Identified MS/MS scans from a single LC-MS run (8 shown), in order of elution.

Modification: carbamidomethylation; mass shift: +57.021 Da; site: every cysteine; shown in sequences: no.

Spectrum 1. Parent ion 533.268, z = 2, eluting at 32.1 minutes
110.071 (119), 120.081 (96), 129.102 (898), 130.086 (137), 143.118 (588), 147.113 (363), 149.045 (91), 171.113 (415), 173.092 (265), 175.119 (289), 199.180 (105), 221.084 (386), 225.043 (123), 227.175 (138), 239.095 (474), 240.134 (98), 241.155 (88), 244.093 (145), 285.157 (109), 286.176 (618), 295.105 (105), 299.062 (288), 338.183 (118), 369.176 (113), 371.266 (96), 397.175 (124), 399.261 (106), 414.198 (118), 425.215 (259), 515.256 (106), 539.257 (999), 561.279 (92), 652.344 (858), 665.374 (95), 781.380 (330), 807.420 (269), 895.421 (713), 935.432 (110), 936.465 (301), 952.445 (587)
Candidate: LGNELNSYR [near certain]
Taxon: Homo sapiens
Identified fragments:
143.118  a2
171.113  b2
175.119  y1
244.093  internal NE
285.157  b3
338.183  y2
397.175  b4-NH3
414.198  b4
425.215  y3
539.257  y4
652.344  y5
781.380  y6
895.421  y7
935.432  y8-NH3
952.445  y8

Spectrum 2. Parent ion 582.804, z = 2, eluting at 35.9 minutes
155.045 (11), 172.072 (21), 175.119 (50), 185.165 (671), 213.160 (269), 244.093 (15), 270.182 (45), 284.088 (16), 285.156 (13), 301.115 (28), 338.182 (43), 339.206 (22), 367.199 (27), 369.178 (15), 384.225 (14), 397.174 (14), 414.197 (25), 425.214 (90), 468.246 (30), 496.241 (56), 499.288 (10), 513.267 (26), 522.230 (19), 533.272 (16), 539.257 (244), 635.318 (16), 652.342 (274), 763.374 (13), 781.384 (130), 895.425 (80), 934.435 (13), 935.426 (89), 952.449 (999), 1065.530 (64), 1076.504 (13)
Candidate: VLGNELNSYR [near certain]
Taxon: Homo sapiens
Identified fragments:
172.072  internal GN
175.119  y1
185.165  a2
213.160  b2
244.093  internal NE
270.182  b3
285.156  internal LGN
301.115  internal GNE
338.182  y2
367.199  b4-NH3
384.225  b4
414.197  internal LGNE
425.214  y3
496.241  b5-NH3
513.267  b5
522.230  y4-NH3
533.272  y9²⁺
539.257  y4
635.318  y5-NH3
652.342  y5
763.374  y6-H2O
781.384  y6
895.425  y7
934.435  y8-H2O
935.426  y8-NH3
952.449  y8
1065.530  y9

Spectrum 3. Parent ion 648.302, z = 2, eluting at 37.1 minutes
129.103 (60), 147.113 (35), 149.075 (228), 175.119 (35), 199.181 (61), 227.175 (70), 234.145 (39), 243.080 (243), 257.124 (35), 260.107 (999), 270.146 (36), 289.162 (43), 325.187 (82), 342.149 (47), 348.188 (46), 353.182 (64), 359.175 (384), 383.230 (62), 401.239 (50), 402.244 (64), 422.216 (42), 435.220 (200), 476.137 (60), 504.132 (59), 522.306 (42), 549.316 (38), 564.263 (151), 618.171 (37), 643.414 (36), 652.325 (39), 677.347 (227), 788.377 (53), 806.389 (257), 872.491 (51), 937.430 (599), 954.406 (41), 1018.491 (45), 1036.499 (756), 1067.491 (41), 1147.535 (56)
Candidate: MQVMELESNSK [near certain]
Taxon: Homo sapiens
Identified fragments:
129.103  y1-H2O
147.113  y1
234.145  y2
243.080  b2-NH3
260.107  b2
342.149  b3-NH3
348.188  y3
359.175  b3
435.220  y4
564.263  y5
677.347  y6
788.377  y7-H2O
806.389  y7
937.430  y8
1018.491  y9-H2O
1036.499  y9
1147.535  y10-NH3

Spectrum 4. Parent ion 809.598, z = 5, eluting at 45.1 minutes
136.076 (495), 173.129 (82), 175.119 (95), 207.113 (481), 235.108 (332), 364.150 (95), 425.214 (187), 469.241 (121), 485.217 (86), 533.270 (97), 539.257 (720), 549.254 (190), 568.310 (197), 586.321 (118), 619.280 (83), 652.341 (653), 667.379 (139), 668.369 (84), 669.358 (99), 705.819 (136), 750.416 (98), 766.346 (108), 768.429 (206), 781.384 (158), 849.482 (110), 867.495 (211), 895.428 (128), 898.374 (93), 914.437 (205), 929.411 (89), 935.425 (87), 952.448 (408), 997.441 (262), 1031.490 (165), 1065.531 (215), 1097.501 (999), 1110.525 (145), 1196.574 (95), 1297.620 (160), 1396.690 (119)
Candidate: PTRLRVEMEDWEGNLRYAEYSHFVLGNELNSYR [very likely]
Taxon: Homo sapiens
Identified fragments:
136.076  imm Y
175.119  y1
207.113  internal YA-CO
235.108  internal YA
364.150  internal YAE
425.214  y3
533.270  y9²⁺
539.257  y4
652.341  y5
781.384  y6
895.428  y7
914.437  y15²⁺
935.425  y8-NH3
952.448  y8
1031.490  y17²⁺
1065.531  y9

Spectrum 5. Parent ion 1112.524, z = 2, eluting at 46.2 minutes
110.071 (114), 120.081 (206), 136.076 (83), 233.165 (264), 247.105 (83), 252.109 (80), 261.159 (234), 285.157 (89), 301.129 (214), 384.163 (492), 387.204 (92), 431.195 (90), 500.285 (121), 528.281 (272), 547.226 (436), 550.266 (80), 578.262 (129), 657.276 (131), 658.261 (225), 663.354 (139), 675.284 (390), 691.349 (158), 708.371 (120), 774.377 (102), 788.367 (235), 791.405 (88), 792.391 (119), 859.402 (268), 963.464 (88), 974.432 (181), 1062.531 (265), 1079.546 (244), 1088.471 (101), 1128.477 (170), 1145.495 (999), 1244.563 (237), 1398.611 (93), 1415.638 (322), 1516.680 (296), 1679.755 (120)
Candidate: LFLGNYTGNVGNDALQYHNN [near certain]
Taxon: Homo sapiens
Identified fragments:
110.071  imm H
120.081  imm F
136.076  imm Y
233.165  a2
247.105  y2
252.109  internal HN
261.159  b2
285.157  internal LGN
301.129  internal YH
384.163  y3
528.281  b5-NH3
547.226  y4
658.261  y5-NH3
675.284  y5
691.349  b6-NH3
708.371  b6
788.367  y6
791.405  b7-H2O
792.391  b7-NH3
859.402  y7
963.464  b9-NH3
974.432  y8
1062.531  b10-NH3
1079.546  b10
1088.471  y9
1128.477  y10-NH3
1145.495  y10
1244.563  y11
1398.611  y13-NH3
1415.638  y13
1516.680  y14
1679.755  y15

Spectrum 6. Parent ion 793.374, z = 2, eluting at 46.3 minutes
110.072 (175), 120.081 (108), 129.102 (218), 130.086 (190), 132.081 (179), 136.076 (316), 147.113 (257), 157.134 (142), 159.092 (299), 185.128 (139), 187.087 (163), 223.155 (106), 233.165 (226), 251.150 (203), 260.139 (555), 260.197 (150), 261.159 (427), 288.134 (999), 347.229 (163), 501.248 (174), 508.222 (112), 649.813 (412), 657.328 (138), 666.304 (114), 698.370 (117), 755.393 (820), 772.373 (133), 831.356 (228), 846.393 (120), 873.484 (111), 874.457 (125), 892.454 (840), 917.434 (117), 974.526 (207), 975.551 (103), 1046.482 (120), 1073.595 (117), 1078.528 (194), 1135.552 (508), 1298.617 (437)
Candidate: TWYGWHGSTYSLK [near certain]
Taxon: Homo sapiens
Identified fragments:
110.072  imm H
129.102  y1-H2O
130.086  y1-NH3
136.076  imm Y
147.113  y1
159.092  imm W
260.139  a2
260.197  y2
288.134  b2
347.229  y3
508.222  b4
649.813  y11²⁺
698.370  y6
755.393  y7
831.356  b6
892.454  y8
1078.528  y9
1135.552  y10
1298.617  y11

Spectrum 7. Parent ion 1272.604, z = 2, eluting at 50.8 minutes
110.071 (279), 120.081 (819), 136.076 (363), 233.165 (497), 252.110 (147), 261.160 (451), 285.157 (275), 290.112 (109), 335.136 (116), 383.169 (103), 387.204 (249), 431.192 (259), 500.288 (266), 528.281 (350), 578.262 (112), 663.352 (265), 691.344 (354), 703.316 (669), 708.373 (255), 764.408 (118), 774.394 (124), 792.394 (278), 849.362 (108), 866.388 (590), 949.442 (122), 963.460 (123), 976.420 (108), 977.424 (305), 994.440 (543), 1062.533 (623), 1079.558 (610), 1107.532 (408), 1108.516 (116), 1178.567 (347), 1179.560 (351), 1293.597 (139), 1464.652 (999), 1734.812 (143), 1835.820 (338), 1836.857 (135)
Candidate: LFLGNYTGNVGNDALQYHNNTAF via the M+1 peak [very likely]
Taxon: Homo sapiens
Identified fragments:
110.071  imm H
120.081  imm F
136.076  imm Y
233.165  a2
252.110  internal HN
261.160  b2
285.157  internal LGN
335.136  internal GNY
528.281  b5-NH3
691.344  b6-NH3
703.316  y6
708.373  b6
792.394  b7-NH3
849.362  y7-NH3
866.388  y7
963.460  b9-NH3
976.420  y8-H2O
977.424  y8-NH3
994.440  y8
1062.533  b10-NH3
1079.558  b10
1107.532  y9
1178.567  y10
1179.560  y10 isotope
1293.597  y11
1464.652  y13
1734.812  y16
1835.820  y17

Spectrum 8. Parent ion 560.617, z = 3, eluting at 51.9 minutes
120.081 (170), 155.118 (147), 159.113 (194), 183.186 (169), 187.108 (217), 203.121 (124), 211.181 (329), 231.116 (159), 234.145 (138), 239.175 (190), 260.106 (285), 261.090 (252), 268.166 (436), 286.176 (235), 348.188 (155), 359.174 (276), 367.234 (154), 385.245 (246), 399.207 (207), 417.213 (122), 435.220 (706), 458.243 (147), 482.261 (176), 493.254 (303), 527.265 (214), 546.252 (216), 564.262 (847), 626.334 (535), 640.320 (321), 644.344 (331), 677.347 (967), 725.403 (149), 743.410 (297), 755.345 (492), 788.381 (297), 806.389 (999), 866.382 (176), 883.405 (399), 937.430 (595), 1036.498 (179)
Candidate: VSVVMQVMELESNSK [near certain]
Taxon: Homo sapiens
Identified fragments:
159.113  a2
187.108  b2
203.121  internal VM-CO
231.116  internal VM
234.145  y2
260.106  internal MQ
261.090  internal ME
268.166  b3-H2O
286.176  b3
348.188  y3
359.174  internal VMQ
367.234  b4-H2O
385.245  b4
417.213  y4-H2O
435.220  y4
458.243  internal VVMQ
546.252  y5-H2O
564.262  y5
626.334  b6-H2O
644.344  b6
677.347  y6
725.403  b7-H2O
743.410  b7
788.381  y7-H2O
806.389  y7
937.430  y8
1036.498  y9

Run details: organism=Homo sapiens. Precursors were fragmented using HCD.